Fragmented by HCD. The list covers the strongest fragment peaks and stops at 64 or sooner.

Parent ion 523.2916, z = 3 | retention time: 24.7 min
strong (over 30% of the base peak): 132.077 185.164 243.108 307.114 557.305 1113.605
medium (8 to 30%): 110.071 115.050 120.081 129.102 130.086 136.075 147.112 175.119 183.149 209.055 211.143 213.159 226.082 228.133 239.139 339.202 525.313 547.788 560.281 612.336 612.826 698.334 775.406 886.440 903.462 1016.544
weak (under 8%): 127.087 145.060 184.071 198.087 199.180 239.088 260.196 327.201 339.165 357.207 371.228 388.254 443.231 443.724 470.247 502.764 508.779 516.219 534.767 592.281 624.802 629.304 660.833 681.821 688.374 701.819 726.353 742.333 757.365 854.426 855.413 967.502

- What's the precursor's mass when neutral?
  The m/z less the proton mass (1.00728), all multiplied by 3, is 1566.853 Da.

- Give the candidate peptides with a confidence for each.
  VLNQPLQSYHQLK (99%)

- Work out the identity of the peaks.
  110.071 [H immonium], 129.102 [y1-H2O], 130.086 [y1-NH3], 136.075 [Y immonium], 147.112 [y1], 183.149 [int PL-CO], 185.164 [a2], 211.143 [int PL], 213.159 [b2], 228.133 [int LN], 243.108 [int NQ], 260.196 [y2], 327.201 [b3], 339.202 [int QPL], 371.228 [y3-NH3], 388.254 [y3], 443.231 [y7-H2O^2+], 443.724 [y7-NH3^2+], 508.779 [y8^2+], 516.219 [int QSYH], 525.313 [y4], 557.305 [y9^2+], 612.826 [y10-NH3^2+], 688.374 [y5], 726.353 [int PLQSYH], 775.406 [y6], 886.440 [y7-NH3], 903.462 [y7], 1016.544 [y8], 1113.605 [y9]

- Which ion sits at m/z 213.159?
  mz=213.159; ion=b2; description=the first 2 residues (VL), charge 1+

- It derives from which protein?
  Protein-glutamine gamma-glutamyltransferase 4 (TGM4, P49221), residues 47 to 59.

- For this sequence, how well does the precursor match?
  Compared with the calculated m/z (523.2912), the error amounts to +0.7 ppm.